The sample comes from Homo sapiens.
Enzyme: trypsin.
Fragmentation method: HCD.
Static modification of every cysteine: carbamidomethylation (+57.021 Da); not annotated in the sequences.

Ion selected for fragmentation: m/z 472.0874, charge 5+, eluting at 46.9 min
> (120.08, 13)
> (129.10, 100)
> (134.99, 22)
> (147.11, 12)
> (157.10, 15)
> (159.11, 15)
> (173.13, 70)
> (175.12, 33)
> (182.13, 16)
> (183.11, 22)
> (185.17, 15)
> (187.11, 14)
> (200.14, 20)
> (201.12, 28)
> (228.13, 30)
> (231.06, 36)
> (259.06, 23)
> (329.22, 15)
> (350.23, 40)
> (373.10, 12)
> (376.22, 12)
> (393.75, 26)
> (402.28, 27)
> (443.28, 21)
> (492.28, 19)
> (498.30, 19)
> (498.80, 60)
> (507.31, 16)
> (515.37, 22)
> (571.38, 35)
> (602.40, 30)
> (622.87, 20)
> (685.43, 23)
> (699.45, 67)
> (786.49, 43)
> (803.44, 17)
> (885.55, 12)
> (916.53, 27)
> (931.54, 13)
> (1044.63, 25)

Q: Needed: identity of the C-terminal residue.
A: Arginine, i.e. R.

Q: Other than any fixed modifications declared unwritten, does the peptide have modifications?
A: No modification to report.

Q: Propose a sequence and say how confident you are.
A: SLKYGKLGQGVLVQVSPSLVKR [99%]

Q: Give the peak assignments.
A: 129.10 (internal GV-CO) | 157.10 (internal GV) | 159.11 (internal VS-CO) | 173.13 (a2) | 175.12 (y1) | 183.11 (b2-H2O) | 187.11 (internal VS) | 200.14 (internal VQ-CO) | 201.12 (b2) | 228.13 (internal VQ) | 329.22 (b3) | 350.23 (y6++) | 393.75 (y7++) | 402.28 (y3) | 443.28 (y8++) | 492.28 (b4) | 498.30 (y9-H2O++) | 498.80 (y9-NH3++) | 507.31 (y9++) | 515.37 (y4) | 602.40 (y5) | 622.87 (b12++) | 699.45 (y6) | 786.49 (y7) | 885.55 (y8)

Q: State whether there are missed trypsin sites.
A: Cleavage was missed after K3, K6 and K21, for a total of 3.

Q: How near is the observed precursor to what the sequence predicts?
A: Compared with the calculated m/z (472.0873), the error amounts to +0.2 ppm.

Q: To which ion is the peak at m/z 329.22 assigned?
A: m/z 329.22, ion b3, the first 3 residues (SLK), charge 1+.

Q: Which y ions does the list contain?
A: y1, y3, y4, y5, y6, y7, y8 and y9.